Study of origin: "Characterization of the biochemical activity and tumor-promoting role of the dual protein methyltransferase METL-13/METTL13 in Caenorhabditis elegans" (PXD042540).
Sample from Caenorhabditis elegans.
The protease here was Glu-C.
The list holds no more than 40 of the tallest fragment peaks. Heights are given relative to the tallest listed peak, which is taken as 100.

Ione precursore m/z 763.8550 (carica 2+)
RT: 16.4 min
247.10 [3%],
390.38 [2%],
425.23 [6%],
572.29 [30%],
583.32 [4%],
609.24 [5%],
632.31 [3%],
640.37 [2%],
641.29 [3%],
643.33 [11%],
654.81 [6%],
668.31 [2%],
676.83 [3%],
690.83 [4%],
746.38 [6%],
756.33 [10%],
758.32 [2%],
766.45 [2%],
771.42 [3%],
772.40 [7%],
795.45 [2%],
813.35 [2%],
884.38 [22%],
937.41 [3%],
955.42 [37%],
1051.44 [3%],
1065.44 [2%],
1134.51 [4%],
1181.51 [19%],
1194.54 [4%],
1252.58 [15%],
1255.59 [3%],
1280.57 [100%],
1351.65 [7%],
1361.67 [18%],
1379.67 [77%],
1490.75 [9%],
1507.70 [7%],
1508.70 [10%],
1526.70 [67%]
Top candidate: SKYDDFGAAPEVVE
Probability correct: 99%
PTMs: none | Chemical formula: C68H99N15O25 | Monoisotopic mass: 1525.6937 Da | Precursor error: +1.2 ppm | Explained intensity: 77% | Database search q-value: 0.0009 | Organism: Caenorhabditis elegans
Fragment assignments:
m/z 572.29: y5
m/z 609.24: b5
m/z 643.33: y6
m/z 756.33: b6
m/z 813.35: b7
m/z 884.38: b8
m/z 937.41: b9-H2O
m/z 955.42: b9
m/z 1181.51: b11
m/z 1252.58: a12
m/z 1280.57: b12
m/z 1351.65: a13
m/z 1379.67: b13
m/z 1526.70: prec